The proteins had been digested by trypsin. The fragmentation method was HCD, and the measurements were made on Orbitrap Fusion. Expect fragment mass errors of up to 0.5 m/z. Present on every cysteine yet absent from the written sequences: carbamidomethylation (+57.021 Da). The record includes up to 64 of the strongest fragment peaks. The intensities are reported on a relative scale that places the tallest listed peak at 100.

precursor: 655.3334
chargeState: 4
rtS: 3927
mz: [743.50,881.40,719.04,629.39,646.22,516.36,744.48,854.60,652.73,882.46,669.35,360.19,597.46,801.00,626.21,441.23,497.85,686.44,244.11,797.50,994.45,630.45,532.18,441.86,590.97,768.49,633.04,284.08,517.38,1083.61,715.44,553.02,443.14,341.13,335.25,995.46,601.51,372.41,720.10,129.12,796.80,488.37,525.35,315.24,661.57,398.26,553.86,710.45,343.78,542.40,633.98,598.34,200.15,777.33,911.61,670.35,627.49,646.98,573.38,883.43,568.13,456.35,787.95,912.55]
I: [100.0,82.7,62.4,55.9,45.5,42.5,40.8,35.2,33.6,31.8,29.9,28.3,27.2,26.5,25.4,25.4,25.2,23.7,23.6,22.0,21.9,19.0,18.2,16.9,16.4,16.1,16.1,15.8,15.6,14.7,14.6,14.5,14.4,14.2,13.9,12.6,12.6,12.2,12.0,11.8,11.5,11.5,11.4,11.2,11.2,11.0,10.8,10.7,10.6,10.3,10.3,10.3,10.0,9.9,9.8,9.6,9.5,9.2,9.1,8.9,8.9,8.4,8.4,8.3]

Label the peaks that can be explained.
y4 (360.19), y6 (532.18), y7 (669.35), y9 (881.40), y10 (994.45), y10(2+) (497.85), y12(2+) (597.46), y13(2+) (661.57), y14(2+) (719.04), y15(2+) (768.49), y17(2+) (854.60), b4 (516.36), b5 (629.39), b5(2+) (315.24), b6 (686.44), b6(2+) (343.78), b7 (743.50), b7(2+) (372.41), b9 (911.61), b9(2+) (456.35), b11 (1083.61), b11(2+) (542.40), a1 (129.12), a4 (488.37), y9(2+) or y13(3+) (441.23), a7 or b21(3+) (715.44), y16(2+) or b24(3+) (796.80), b4 iso1 (517.38), b5 iso1 (630.45), y7 iso1 (670.35), b7 iso1 (744.48), y9 iso1 (882.46)

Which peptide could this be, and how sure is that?
RFVLIGGPADGVDQAQLPDHGDGAGR
Estimated probability: 99%
Not ruled out: -

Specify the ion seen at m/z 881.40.
The m/z 881.40 peak is y9, meaning the last 9 residues (PDHGDGAGR), charge 1+.

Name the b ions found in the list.
b4, b5, b6, b7, b9 and b11.

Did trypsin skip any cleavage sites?
Cleavage was missed after R1, for a total of 1.

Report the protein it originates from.
Zinc-finger domain-containing protein (HKX05_11920, A0A7Y7QUY4, Sphingomonas sanguinis), residues 52 to 77.